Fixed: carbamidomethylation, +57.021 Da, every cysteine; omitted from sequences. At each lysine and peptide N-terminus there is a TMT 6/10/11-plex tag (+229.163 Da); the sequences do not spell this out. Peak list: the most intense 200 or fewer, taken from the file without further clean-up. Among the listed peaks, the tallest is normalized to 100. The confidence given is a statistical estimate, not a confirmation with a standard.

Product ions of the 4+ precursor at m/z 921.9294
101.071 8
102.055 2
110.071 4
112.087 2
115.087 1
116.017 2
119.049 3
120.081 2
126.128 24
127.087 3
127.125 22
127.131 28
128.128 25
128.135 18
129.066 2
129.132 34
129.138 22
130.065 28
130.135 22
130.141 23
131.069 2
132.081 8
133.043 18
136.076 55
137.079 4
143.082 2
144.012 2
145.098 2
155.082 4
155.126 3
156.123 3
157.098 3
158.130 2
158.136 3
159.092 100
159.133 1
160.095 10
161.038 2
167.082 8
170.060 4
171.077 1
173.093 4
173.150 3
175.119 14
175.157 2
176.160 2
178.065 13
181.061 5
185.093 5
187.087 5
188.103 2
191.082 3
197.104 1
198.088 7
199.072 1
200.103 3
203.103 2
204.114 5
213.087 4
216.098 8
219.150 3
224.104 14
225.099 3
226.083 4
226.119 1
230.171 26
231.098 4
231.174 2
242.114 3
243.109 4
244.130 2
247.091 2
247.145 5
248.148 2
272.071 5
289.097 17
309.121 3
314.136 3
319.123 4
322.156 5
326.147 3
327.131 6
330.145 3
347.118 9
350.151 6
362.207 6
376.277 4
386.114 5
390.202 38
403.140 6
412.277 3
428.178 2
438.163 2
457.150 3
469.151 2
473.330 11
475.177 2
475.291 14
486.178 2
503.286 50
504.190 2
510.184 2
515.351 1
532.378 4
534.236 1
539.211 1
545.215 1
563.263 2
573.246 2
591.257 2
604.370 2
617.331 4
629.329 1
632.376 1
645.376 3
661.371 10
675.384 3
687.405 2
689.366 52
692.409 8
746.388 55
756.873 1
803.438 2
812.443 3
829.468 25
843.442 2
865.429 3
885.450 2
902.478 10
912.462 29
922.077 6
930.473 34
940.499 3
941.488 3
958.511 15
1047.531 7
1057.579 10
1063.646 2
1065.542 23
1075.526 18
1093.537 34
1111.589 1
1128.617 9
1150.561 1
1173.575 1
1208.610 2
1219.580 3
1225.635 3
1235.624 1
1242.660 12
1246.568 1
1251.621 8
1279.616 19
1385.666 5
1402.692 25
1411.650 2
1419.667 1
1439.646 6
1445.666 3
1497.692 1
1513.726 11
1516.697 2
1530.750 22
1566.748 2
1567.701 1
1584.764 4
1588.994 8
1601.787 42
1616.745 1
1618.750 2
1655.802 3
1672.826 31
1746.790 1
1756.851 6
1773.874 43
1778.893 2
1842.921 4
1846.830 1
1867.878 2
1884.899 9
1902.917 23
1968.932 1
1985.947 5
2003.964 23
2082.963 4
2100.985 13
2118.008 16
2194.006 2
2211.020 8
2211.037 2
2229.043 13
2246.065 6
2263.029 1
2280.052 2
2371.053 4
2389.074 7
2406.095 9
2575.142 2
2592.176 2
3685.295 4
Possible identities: {"CIWGPSYWCQNTETAAQCNAVEHCKR": "99%"}
Molecular formula: C151[13C]8H240N44[15N]2O47S4
Calculated mass: 3683.6896 Da
Mass error: -0.3 ppm
Matched intensity: 83%
Observed mass: 3683.688 Da
Fragment ions: 101.07 is imm(Q) | 102.06 is imm(E) | 110.07 is imm(H) | 112.09 is imm(R-NH3) | 115.09 is int. AA-CO | 126.13 is tag reporter | 127.09 is int. GP-CO | 127.13 is tag reporter | 127.13 is tag reporter | 128.13 is tag reporter | 128.14 is tag reporter | 129.13 is tag reporter | 129.14 is tag reporter | 130.14 is tag reporter | 130.14 is tag reporter | 133.04 is imm(C(cam)) | 136.08 is imm(Y) | 137.08 is imm(Y)+i | 143.08 is int. AA | 145.10 is int. TA-CO | 155.08 is int. GP | 157.10 is int. PS-CO | 159.09 is imm(W) | 160.10 is imm(W)+i | 167.08 is int. PS-H2O | 173.09 is int. TA | 175.12 is y1 | 185.09 is int. PS | 188.10 is int. NT-CO | 198.09 is int. NT-H2O | 200.10 is int. AQ | 203.10 is int. TE-CO | 213.09 is int. TE-H2O | 216.10 is int. NT | 224.10 is int. GPS-H2O | 226.12 is int. TAA-H2O | 230.17 is whole tag | 231.10 is int. TE | 231.17 is whole tag+i | 242.11 is int. GPS | 243.11 is int. QN | 244.13 is int. TAA | 289.10 is int. CQ | 319.12 is int. WC-CO | 322.16 is int. YW-CO | 347.12 is int. WC | 350.15 is int. YW | 362.21 is a1 | 390.20 is b1 | 403.14 is int. CQN | 475.18 is int. WCQ | 475.29 is a2 | 503.29 is b2 | 504.19 is int. CQNT | 510.18 is int. YWC | 515.35 is y2-NH3 | 532.38 is y2 | 534.24 is int. PSYW | 661.37 is a3 | 675.38 is y3-NH3 | 689.37 is b3 | 692.41 is y3 | 746.39 is b4 | 756.87 is y10-H2O²⁺ | 812.44 is y4-NH3 | 829.47 is y4 | 843.44 is b5 | 902.48 is a6 | 912.46 is b6-H2O | 930.47 is b6 | 940.50 is y5-H2O | 941.49 is y5-NH3 | 958.51 is y5 | 1057.58 is y6 | 1065.54 is a7 | 1075.53 is b7-H2O | 1093.54 is b7 | 1111.59 is y7-NH3 | 1128.62 is y7 | 1225.64 is y8-NH3 | 1242.66 is y8 | 1251.62 is a8 | 1279.62 is b8 | 1385.67 is y9-NH3 | 1402.69 is y9 | 1411.65 is a9 | 1439.65 is b9 | 1513.73 is y10-NH3 | 1530.75 is y10 | 1567.70 is b10 | 1584.76 is y11-NH3 | 1601.79 is y11 | 1655.80 is y12-NH3 | 1672.83 is y12 | 1746.79 is b25-H2O²⁺ | 1756.85 is y13-NH3 | 1773.87 is y13 | 1884.90 is y14-H2O | 1902.92 is y14 | 1985.95 is y15-H2O | 2003.96 is y15 | 2100.99 is y16-NH3 | 2118.01 is y16 | 2229.04 is y17-NH3 | 2246.07 is y17 | 2389.07 is y18-NH3 | 2406.10 is y18 | 2575.14 is y19-NH3 | 2592.18 is y19

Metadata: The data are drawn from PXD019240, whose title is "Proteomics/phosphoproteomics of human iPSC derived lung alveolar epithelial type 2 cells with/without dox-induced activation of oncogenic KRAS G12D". This one is from Homo sapiens. Protein cleavage by trypsin. The measurements were made on Q Exactive HF-X. The software merged each recognised isotope cluster into one peak at charge 1.